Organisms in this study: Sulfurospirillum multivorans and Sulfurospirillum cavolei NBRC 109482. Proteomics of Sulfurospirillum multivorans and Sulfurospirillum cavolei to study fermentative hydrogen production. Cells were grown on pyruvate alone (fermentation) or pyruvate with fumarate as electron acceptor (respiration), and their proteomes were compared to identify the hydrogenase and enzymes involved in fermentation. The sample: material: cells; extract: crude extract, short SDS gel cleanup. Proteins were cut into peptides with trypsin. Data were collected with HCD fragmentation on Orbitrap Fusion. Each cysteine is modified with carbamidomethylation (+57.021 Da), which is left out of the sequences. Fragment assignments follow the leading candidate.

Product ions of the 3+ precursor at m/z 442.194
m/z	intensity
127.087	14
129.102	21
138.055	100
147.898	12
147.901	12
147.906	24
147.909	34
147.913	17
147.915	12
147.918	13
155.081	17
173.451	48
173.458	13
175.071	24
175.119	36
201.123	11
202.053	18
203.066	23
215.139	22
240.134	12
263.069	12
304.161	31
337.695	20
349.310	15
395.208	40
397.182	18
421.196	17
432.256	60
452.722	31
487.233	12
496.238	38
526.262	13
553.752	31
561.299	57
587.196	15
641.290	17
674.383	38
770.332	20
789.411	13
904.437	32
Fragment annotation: 155.081 [b2-CH4SO], 175.071 [internal-DS-CO], 175.119 [y1], 203.066 [internal-DS], 263.069 [internal-M[Oxidation]D], 304.161 [y2], 337.695 [y5++], 395.208 [y6++], 432.256 [y3], 452.722 [y7++], 487.233 [y8-H2O++], 496.238 [y8++], 553.752 [y9++], 561.299 [y4], 587.196 [b6-CH4SO], 674.383 [y5], 789.411 [y6], 904.437 [y7]
Match: AM[Oxidation]DSN[Deamidated]DLEKER [very high, 99%]
PTMs: oxidation on M2 and deamidation on N5
Theoretical neutral mass: 1323.5613 Da
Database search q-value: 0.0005
From protein: Large ribosomal subunit assembly factor BipA (bipA, A0AA86ARL8)
Residues: 41-51
Order not shown by the fragments: A1-M2